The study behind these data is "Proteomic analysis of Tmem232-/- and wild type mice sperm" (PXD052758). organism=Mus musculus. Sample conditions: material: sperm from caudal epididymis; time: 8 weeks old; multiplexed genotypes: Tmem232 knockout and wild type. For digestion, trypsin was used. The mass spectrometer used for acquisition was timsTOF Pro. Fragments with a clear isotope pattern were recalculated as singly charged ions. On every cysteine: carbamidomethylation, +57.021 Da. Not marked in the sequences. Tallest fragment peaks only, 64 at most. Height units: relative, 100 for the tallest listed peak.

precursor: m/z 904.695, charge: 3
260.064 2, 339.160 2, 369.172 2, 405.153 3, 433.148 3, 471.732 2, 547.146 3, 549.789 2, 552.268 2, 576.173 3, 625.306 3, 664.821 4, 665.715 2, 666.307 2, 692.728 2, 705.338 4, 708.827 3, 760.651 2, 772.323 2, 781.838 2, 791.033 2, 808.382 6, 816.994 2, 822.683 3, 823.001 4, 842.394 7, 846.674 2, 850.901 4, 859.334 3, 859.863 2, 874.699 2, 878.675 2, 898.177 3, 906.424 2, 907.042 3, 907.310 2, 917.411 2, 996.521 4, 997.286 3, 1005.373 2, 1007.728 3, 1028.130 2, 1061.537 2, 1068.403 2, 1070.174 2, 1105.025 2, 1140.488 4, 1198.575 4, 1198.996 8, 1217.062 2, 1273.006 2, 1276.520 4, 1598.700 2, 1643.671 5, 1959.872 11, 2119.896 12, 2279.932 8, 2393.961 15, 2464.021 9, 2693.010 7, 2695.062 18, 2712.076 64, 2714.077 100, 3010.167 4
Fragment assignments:
705.338 y5
842.394 y6
664.821 y10²⁺
1959.872 y16
2119.896 y17
2279.932 y18
1140.488 y18²⁺
2393.961 y19
1276.520 y21²⁺
433.148 b4
997.286 b8
1068.403 b18²⁺
405.153 a4
2712.076 precursor
Proposed sequence: CSANCCEDTQASMQQVHQCIER (probable)
Modifications: only the fixed ones
Formula: C102H166N36O41S5
Monoisotopic mass: 2711.0615 Da
Explained intensity: 36%
Bond coverage: 10 of 21
Protein: Protein FAM136A (Fam136a, Q9CR98)
Protein's organism: Mus musculus
Neutral mass: 2711.063 Da